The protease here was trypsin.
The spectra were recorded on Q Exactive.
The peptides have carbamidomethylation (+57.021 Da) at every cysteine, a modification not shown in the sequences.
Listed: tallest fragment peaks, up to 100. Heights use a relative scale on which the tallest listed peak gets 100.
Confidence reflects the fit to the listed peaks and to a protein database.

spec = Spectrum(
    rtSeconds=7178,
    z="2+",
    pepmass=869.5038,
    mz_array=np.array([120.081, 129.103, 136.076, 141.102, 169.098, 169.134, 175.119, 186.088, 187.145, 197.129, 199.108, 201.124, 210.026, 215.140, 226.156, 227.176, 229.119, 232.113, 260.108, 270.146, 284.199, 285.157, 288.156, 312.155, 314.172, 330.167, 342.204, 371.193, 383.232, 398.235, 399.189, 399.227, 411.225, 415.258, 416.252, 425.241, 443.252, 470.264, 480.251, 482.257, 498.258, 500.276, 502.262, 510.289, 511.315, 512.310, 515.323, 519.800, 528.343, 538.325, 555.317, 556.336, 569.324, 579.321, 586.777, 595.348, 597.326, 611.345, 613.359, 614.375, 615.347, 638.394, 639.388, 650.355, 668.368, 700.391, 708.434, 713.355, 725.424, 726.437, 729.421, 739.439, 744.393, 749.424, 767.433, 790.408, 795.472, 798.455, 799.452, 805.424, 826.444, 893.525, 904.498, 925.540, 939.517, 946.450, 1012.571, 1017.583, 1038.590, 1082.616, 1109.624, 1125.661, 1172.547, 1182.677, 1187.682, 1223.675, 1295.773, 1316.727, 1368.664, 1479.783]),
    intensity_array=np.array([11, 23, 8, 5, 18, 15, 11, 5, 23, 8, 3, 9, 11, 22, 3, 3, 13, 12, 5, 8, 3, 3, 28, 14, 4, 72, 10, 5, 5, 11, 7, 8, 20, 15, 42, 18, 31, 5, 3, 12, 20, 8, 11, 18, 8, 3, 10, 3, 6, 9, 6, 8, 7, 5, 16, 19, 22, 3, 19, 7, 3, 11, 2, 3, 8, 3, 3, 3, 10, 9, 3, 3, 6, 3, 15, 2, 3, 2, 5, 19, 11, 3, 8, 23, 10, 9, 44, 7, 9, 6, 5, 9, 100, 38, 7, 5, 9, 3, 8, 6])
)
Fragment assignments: 141.10 = int. PA-CO | 169.10 = int. PA | 187.15 = a2 | 197.13 = b2-H2O | 201.12 = int. IS | 215.14 = b2 | 226.16 = int. KP | 227.18 = int. LL | 229.12 = int. LD | 270.15 = y3-H2O | 284.20 = int. LLG | 288.16 = y3 | 312.16 = b3-H2O | 314.17 = int. VDV | 330.17 = b3 | 342.20 = int. LDL | 399.19 = int. SPVD | 399.23 = y4-NH3 | 411.23 = int. PVDV | 415.26 = a4 | 416.25 = y4 | 425.24 = b4-H2O | 443.25 = b4 | 515.32 = y5 | 528.34 = a5 | 538.33 = b5-H2O | 556.34 = b5 | 595.35 = b6-H2O | 613.36 = b6 | 638.39 = int. PVDVVK | 708.43 = b7-H2O | 726.44 = b7 | 729.42 = y7 | 795.47 = b8-H2O | 925.54 = y9 | 1012.57 = y10 | 1125.66 = y11 | 1182.68 = y12 | 1295.77 = y13
Plausible peptides:
1. TLDLLGISPVDVVKPAT, 99%
Modifications: none; Error: +0.4 ppm; Matched intensity: 52%; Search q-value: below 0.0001; Precursor neutral mass: 1736.993 Da